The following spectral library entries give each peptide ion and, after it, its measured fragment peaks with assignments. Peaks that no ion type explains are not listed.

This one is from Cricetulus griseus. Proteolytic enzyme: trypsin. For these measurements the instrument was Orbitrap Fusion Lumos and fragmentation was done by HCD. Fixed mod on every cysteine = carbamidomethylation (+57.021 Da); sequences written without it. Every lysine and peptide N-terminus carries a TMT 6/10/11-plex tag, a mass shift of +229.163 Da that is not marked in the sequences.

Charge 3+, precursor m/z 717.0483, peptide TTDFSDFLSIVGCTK
1) 120.081	42 = Imm-F
2) 133.043	2 = Imm-C(cam)
3) 173.129	5 = internal LS-CO
4) 183.113	3 = internal LS-H2O
5) 201.123	5 = internal LS
6) 203.066	2 = internal SD
7) 230.170	24 = tag ion
8) 235.108	4 = internal FS
9) 263.103	1 = internal DF
10) 319.181	1 = y3++
11) 331.219	4 = b1
12) 376.277	21 = y1
13) 432.266	3 = b2
14) 459.313	2 = y2-H2O
15) 477.324	17 = y2
16) 547.293	27 = b3
17) 637.355	18 = y3
18) 676.366	2 = y4-H2O
19) 753.399	1 = a5
20) 763.383	3 = b5-H2O
21) 775.435	1 = y5-H2O
22) 781.393	8 = b5
23) 793.444	28 = y5
24) 878.410	4 = b6-H2O
25) 896.420	100 = b6
26) 906.528	4 = y6
27) 993.560	5 = y7
28) 1015.495	6 = a7
29) 1025.480	1 = b7-H2O
30) 1043.489	32 = b7
31) 1128.578	2 = a8
32) 1156.573	6 = b8
33) 1215.611	1 = a9
34) 1225.595	33 = b9-H2O
35) 1243.605	7 = b9
36) 1338.680	1 = b10-H2O
Est. probability: 99%